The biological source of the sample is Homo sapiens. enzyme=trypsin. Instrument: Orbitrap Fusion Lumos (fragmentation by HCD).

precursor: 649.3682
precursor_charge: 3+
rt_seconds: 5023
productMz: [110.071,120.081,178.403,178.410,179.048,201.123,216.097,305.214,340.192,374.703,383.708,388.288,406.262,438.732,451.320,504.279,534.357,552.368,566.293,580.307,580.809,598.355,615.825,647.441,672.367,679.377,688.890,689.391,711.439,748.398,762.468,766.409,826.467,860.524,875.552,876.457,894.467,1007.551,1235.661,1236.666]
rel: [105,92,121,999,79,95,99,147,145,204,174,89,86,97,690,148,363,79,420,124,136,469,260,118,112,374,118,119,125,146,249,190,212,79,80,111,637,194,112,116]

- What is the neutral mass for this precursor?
  The calculation (m/z − 1.00728) × 3 returns 1945.083 Da.

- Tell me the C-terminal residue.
  It is lysine (K).

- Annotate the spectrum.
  {"451.320": "y1 +K[+304.2071]", "598.355": "y2 +M[+15.9949]", "711.439": "y3 +I", "826.467": "y4 +D", "406.262": "b1 +[+304.2071]-T", "566.293": "b2 +C[+57.0215]", "679.377": "b3 +L", "766.409": "b4 +S", "894.467": "b5 +Q", "1007.551": "b6 +L", "1235.661": "b8 +LD", "534.357": "y2-CH4SO", "647.441": "y3-CH4SO", "762.468": "y4-CH4SO", "875.552": "y5-CH4SO", "748.398": "b4-H2O", "876.457": "b5-H2O", "201.123": "int. LS", "216.097": "int. SQ", "305.214": "whole tag", "1236.666": "b8 isotope"}

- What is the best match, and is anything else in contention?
  1) [+304.2071]-TC[+57.0215]LSQLLDIM[+15.9949]K[+304.2071], probability 99%

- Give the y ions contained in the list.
  y1, y2, y3 and y4.

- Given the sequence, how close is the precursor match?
  The calculated m/z equals 649.3697; accordingly, the error equals -2.4 ppm.

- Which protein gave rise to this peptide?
  Cyclin-H (CCNH, P51946), residues 243 to 253.

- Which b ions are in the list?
  b1, b2, b3, b4, b5, b6 and b8.